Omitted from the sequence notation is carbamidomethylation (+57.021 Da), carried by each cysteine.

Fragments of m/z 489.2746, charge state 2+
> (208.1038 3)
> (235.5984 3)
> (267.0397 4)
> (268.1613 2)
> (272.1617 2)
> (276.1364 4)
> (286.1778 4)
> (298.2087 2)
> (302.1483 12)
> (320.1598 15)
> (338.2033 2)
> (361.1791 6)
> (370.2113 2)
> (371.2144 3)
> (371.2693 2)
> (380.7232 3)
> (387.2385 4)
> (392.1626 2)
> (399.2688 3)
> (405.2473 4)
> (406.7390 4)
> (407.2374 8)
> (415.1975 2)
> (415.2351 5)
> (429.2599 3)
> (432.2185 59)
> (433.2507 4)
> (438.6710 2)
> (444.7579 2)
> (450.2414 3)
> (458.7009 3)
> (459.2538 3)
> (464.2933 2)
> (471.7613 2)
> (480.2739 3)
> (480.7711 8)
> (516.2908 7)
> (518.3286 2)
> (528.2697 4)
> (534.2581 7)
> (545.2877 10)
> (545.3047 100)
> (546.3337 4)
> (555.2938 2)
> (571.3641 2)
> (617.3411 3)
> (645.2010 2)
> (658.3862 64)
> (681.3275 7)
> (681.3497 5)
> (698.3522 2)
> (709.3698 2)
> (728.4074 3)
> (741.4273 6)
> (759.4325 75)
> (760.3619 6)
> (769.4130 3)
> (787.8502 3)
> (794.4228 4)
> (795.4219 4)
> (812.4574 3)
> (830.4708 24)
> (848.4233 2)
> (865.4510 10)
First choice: FATLIAEGR
P(correct): 99%
Modified residues: none | Formula: C44H72N12O13 | Calculated mass: 976.5342 Da | Precursor mass error: +0.5 ppm | Intensity explained: 70% | Source protein: D-galactose 1-dehydrogenase (CCNA_01018, A0A0H3C753) | Residues: 271-279 | Measured neutral mass: 976.535 Da
Marked peaks: [(361.1791, "y3"), (432.2185, "y4"), (545.3047, "y5"), (658.3862, "y6"), (759.4325, "y7"), (830.4708, "y8"), (320.1598, "b3"), (546.3337, "b5"), (415.1975, "y4-NH3"), (528.2697, "y5-NH3"), (741.4273, "y7-H2O"), (371.2144, "y7-H2O²⁺"), (812.4574, "y8-H2O"), (406.7390, "y8-H2O²⁺"), (302.1483, "b3-H2O"), (415.2351, "b4-H2O"), (518.3286, "a5"), (480.2739, "precursor-H2O²⁺"), (286.1778, "int(ATL)")]

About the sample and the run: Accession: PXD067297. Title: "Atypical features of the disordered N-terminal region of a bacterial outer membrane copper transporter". The sample is from Caulobacter vibrioides NA1000. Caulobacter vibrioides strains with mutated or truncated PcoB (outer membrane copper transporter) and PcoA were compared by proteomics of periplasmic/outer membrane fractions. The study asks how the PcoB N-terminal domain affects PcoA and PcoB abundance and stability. Experimental condition: strain: NA1000; medium: PYE. Proteins were cut into peptides with trypsin. Data were collected on timsTOF Pro.